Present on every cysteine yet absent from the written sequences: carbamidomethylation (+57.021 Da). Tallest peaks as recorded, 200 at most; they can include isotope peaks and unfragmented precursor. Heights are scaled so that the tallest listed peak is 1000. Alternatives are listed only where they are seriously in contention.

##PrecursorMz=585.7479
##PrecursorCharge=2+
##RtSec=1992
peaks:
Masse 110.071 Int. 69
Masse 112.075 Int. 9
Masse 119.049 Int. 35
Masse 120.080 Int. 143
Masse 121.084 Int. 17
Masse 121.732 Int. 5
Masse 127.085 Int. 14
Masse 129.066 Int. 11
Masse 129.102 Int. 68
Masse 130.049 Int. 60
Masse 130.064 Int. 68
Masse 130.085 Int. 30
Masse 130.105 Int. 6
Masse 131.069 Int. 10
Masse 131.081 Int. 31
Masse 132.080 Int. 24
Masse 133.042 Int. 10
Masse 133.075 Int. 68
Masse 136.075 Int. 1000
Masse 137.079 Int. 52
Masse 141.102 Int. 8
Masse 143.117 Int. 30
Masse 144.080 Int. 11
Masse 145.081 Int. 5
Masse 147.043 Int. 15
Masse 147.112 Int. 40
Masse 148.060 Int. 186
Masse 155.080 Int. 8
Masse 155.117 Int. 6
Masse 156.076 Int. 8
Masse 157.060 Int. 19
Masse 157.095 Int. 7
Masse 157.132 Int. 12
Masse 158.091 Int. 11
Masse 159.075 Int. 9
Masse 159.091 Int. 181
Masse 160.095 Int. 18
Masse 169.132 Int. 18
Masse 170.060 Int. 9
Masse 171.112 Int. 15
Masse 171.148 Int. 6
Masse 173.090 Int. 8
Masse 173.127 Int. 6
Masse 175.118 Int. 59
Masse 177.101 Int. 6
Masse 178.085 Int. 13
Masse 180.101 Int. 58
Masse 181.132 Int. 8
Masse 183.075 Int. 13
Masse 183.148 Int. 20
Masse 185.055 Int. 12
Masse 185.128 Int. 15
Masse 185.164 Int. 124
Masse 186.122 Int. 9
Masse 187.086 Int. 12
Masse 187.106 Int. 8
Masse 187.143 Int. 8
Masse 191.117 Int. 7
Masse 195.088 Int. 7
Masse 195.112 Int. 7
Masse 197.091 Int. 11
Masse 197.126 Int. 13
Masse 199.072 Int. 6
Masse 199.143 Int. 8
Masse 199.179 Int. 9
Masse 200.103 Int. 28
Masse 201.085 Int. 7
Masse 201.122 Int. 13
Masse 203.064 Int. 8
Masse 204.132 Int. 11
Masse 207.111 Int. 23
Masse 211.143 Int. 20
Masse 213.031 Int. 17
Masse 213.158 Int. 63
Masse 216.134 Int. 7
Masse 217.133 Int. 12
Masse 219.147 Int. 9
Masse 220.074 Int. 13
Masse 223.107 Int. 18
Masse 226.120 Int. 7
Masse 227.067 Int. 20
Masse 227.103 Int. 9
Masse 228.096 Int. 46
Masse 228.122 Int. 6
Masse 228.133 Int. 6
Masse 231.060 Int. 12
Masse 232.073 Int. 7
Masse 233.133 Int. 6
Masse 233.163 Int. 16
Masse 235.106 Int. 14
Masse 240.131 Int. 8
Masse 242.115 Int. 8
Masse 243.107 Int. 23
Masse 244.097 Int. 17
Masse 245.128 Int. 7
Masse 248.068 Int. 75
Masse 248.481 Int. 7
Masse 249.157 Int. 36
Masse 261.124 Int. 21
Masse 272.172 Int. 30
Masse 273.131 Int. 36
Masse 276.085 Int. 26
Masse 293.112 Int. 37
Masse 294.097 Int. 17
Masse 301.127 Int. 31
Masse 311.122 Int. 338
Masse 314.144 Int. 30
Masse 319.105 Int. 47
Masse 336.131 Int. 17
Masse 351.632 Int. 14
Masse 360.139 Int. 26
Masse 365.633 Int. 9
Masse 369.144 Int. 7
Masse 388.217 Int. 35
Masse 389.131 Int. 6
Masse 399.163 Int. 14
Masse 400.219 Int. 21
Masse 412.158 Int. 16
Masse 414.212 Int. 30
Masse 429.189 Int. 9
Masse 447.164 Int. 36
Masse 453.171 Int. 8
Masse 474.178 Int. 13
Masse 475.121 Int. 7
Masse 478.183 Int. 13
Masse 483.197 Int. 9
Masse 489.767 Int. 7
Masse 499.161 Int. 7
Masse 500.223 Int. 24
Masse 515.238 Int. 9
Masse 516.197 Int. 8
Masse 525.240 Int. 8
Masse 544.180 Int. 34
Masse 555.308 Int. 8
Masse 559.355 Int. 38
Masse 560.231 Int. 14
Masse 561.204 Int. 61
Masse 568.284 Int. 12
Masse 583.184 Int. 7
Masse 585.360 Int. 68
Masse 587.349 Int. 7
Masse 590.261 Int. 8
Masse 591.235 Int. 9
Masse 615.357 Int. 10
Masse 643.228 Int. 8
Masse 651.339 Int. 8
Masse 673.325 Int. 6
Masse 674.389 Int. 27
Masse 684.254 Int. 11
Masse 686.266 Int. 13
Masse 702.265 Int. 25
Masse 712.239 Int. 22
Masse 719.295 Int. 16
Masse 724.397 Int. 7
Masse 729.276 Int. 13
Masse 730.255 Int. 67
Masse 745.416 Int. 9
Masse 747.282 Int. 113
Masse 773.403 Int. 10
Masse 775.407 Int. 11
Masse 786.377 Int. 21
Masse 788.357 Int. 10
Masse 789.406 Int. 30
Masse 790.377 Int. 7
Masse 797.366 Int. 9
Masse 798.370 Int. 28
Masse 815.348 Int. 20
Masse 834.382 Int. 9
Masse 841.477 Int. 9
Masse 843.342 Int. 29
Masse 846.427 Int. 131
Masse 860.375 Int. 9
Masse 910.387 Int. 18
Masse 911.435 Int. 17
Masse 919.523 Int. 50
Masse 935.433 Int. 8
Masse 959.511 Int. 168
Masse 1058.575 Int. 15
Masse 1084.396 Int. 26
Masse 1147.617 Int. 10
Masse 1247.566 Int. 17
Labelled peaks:
y1: 148.06
y2: 311.12
b2: 248.07
b3: 319.11
b4: 447.16
b5: 561.20
b6: 747.28
y1-18: 130.05
y2-18: 293.11
b5-17: 544.18
b6-18: 729.28
b6-17: 730.26
b7-17: 843.34
a2: 220.07
AQ internal: 200.10
CA internal: 232.07
QN internal: 243.11
NW-28 internal: 273.13
NW internal: 301.13
AQN internal: 314.14
NWI internal: 414.21
AQNW internal: 500.22
C(cam) immonium: 133.04
Y immonium: 136.08
W immonium: 159.09
Y immonium 13C: 137.08
W immonium 13C: 160.10
Sequences that fit:
- SCAQNWIYE | secure
Monoisotopic mass: 1169.4812 Da; Error: +0.1 ppm; Matched intensity: 46%; Backbone bonds with an ion: 7 of 8; Protein match: Nucleoside diphosphate kinase A (Nme1, P15532); Taxon: Mus musculus; Precursor neutral mass: 1169.481 Da

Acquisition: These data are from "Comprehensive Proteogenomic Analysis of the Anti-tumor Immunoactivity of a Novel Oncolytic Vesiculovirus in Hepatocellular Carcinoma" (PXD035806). Source species: Mus musculus. For digestion, trypsin was used. Instrument for these spectra: Orbitrap Exploris 480.